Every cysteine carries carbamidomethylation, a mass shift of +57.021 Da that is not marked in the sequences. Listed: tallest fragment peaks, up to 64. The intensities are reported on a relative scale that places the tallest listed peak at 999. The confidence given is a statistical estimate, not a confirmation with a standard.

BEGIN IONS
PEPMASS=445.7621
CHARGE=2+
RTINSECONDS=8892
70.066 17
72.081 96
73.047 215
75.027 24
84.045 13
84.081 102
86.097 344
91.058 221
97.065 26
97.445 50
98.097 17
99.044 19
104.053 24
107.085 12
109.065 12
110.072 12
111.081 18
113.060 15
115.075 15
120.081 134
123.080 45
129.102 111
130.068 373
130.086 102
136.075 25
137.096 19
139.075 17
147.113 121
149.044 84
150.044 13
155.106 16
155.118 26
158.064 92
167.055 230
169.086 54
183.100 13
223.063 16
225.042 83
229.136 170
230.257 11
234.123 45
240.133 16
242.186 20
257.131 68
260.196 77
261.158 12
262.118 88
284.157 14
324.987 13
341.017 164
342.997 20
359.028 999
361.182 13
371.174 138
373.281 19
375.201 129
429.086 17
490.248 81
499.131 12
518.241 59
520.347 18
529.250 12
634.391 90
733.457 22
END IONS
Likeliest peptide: (+26)-MVNFLLK
Conf.: high
Other candidates: nothing close
Error: +0.1 ppm
Matched intensity: 46%
Protein's organism: Mus musculus
Residues whose order the peaks leave open: none
Marked peaks: immonium V 72.08; immonium K-NH3 84.08; immonium L/I 86.10; immonium M 104.05; immonium F 120.08; y1-H2O 129.10; a1 130.07; y1-NH3 130.09; y1 147.11; b1 158.06; a2 229.14; y2-H2O 242.19; b2 257.13; y2 260.20; b3 371.17; y3 373.28; internal-NFL 375.20; a4 490.25; b4 518.24; y4 520.35; y5 634.39; y6 733.46

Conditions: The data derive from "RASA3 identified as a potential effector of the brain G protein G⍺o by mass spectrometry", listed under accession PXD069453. Origin (species): Mus musculus. Experimental condition: material: whole brain lysate immunoprecipitate; treatment: control IgG IP; extract: gel plug in-gel tryptic digest. The proteins had been digested by trypsin. Fragmentation by HCD; spectra measured on Q Exactive Plus.